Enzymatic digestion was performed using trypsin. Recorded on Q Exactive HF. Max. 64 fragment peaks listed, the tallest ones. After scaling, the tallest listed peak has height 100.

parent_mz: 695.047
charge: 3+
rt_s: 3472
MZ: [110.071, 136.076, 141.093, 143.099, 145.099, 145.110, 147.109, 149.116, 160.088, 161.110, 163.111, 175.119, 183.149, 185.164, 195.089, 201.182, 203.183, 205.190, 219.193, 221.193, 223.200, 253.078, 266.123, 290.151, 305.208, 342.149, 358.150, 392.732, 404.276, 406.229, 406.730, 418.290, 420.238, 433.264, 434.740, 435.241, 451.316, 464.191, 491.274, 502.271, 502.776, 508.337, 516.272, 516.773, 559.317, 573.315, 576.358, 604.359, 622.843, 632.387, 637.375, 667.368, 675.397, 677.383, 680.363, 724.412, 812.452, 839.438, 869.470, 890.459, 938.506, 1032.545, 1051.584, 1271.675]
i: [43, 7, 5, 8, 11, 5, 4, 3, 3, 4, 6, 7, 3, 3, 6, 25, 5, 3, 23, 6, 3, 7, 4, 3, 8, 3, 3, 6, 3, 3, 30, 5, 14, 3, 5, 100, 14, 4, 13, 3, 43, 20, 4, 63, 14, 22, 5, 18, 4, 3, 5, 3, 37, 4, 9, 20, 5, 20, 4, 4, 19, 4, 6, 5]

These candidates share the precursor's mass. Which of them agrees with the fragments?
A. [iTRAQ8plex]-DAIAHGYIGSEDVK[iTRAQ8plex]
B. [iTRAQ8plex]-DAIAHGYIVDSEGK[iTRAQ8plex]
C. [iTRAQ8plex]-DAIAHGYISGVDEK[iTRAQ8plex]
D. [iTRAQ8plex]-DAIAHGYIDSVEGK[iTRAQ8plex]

The answer is [iTRAQ8plex]-DAIAHGYIVDSEGK[iTRAQ8plex], option B. The matched b and y ions number 15 for A, 21 for B, 15 for C and 17 for D.

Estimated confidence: high
Peak assignments: 110.071: immonium H, 136.076: immonium Y, 195.089: internal-HG, 266.123: internal-AHG, 358.150: internal-HGY, 406.730: b(5)²⁺, 420.238: b(1), 435.241: b(6)²⁺, 451.316: y(1), 491.274: b(2), 508.337: y(2), 516.773: b(7)²⁺, 573.315: b(8)²⁺, 576.358: a(3), 604.359: b(3), 622.843: b(9)²⁺, 637.375: y(3), 675.397: b(4), 680.363: b(10)²⁺, 724.412: y(4), 812.452: b(5), 839.438: y(5), 869.470: b(6), 938.506: y(6), 1032.545: b(7), 1051.584: y(7), 1271.675: y(9)